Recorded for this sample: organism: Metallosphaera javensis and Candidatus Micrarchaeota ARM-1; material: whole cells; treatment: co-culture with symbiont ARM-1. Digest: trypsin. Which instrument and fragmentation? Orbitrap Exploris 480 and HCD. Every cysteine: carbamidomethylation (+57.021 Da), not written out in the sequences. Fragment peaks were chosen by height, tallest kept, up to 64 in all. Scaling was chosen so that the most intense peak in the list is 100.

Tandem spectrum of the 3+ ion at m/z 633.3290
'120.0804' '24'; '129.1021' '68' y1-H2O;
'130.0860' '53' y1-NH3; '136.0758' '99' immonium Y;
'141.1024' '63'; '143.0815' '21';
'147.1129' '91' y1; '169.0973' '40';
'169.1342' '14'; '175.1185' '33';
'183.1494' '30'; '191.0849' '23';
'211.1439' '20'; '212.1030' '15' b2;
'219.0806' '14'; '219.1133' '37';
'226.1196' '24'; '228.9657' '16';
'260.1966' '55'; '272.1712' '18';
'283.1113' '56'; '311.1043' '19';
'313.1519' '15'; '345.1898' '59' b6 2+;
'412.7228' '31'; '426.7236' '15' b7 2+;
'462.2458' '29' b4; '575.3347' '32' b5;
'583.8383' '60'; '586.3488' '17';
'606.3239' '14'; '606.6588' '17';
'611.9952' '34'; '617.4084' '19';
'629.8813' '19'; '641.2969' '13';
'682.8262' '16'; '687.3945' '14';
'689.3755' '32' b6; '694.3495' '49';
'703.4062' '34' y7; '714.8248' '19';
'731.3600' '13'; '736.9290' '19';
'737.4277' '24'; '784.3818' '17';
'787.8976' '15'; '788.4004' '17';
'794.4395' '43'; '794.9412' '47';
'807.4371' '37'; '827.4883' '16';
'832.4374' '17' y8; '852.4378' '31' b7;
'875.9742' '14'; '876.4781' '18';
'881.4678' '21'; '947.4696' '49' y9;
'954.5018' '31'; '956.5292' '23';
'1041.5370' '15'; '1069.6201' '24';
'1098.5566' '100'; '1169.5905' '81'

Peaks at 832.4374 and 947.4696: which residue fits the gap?
It works out to 115.0322, which fits aspartate (D) (residue mass 115.0269).

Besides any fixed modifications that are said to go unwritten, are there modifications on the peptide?
No modifications to list.

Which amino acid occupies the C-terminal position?
K = lysine.

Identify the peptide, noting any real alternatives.
PNIHINYVDEGATDIVK
Est. probability: 0.98

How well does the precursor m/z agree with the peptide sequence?
Error in ppm: +3.7 (calculated m/z 633.3267).

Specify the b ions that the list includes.
b2, b4, b5, b6 and b7.

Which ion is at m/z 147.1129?
Ion y1 is the peak at m/z 147.1129: the last residue (K), charge 1+.